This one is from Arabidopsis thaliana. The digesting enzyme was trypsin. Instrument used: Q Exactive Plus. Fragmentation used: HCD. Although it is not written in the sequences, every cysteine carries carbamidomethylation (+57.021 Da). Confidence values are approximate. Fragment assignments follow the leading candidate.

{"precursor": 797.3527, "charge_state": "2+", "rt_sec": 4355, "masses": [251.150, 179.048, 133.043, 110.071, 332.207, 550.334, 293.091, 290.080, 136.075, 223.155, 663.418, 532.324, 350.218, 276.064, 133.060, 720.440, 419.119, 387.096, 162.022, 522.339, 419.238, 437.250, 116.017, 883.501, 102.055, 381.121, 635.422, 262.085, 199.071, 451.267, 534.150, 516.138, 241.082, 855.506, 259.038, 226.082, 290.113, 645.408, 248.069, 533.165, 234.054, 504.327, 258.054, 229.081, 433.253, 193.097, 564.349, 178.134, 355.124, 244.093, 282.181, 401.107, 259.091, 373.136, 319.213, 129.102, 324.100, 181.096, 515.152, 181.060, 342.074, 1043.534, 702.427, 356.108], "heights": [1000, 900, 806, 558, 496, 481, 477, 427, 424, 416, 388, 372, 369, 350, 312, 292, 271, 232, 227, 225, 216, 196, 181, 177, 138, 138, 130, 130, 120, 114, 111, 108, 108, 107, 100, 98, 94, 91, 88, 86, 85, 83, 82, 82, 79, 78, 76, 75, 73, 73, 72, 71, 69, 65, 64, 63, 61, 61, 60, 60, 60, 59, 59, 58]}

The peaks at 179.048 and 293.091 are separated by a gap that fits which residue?
Gap of 114.043 observed, consistent with residue mass 114.043 for asparagine (N).

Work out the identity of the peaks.
102.055 = immonium E | 110.071 = immonium H | 133.043 = immonium C(cam) | 136.075 = immonium Y | 179.048 = y1+ | 223.155 = a2+ | 226.082 = EN-H2O internal | 241.082 = EE-H2O internal | 244.093 = EN internal | 251.150 = b2+ | 259.091 = EE internal | 262.085 = CE-CO internal | 276.064 = y2-NH3+ | 290.080 = CE internal | 293.091 = y2+ | 324.100 = YC internal | 350.218 = b3+ | 355.124 = EEN-H2O internal | 373.136 = EEN internal | 381.121 = GYC internal | 419.119 = CEE internal | 419.238 = b4-H2O+ | 433.253 = b8-H2O++ | 437.250 = b4+ | 522.339 = a5+ | 532.324 = b5-H2O+ | 533.165 = y4-H2O+ | 534.150 = y4-NH3+ | 550.334 = b5+ | 635.422 = a6+ | 645.408 = b6-H2O+ | 663.418 = b6+ | 702.427 = b7-H2O+ | 720.440 = b7+ | 855.506 = a8+ | 883.501 = b8+ | 1043.534 = b9+

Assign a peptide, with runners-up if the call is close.
HLVSLIGYCEENC (very high, 99%)

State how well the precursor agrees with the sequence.
m/z (calc) = 797.3554; error = -3.4 ppm.